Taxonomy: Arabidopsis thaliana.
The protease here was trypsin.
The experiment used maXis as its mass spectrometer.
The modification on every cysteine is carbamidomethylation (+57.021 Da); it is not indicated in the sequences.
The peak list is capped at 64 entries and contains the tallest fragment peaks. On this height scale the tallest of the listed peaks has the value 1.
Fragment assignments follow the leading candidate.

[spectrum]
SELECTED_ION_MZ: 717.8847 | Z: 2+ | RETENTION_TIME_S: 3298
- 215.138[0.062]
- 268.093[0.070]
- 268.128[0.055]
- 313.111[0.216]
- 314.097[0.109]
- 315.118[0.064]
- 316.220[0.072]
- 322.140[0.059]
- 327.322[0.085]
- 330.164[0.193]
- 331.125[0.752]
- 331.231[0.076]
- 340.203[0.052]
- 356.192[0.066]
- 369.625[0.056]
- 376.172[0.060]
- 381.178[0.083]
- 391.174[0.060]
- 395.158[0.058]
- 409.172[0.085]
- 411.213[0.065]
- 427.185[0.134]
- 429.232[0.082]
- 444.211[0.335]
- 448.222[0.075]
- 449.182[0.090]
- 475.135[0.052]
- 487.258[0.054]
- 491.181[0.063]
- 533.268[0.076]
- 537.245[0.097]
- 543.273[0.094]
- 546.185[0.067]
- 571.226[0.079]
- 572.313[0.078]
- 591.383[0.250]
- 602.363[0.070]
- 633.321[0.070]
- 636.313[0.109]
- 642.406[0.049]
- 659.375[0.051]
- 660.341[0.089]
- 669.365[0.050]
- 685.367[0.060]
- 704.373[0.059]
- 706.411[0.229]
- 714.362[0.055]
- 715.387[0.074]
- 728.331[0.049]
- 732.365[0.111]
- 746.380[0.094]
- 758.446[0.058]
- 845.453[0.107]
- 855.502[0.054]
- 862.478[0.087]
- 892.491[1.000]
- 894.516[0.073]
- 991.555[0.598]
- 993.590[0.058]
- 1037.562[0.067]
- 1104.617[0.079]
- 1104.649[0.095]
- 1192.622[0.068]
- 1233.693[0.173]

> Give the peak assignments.
b3-H2O+ (313.111), b3-NH3+ (314.097), int SEL (330.164), b3+ (331.125), y3+ (331.231), b4-NH3+ (427.185), int SELV (429.232), b4+ (444.211), int WDF (449.182), b5+ (543.273), y5+ (591.383), y6+ (706.411), y7+ (892.491), y8+ (991.555), y9+ (1104.649), y10+ (1233.693)

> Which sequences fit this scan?
NSELVWDFLALK
Confidence in the match: near certain, 99%
Also possible: nothing close

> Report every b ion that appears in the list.
b3, b4 and b5.

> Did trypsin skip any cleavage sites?
No missed cleavages.

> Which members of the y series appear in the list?
y3, y5, y6, y7, y8, y9 and y10.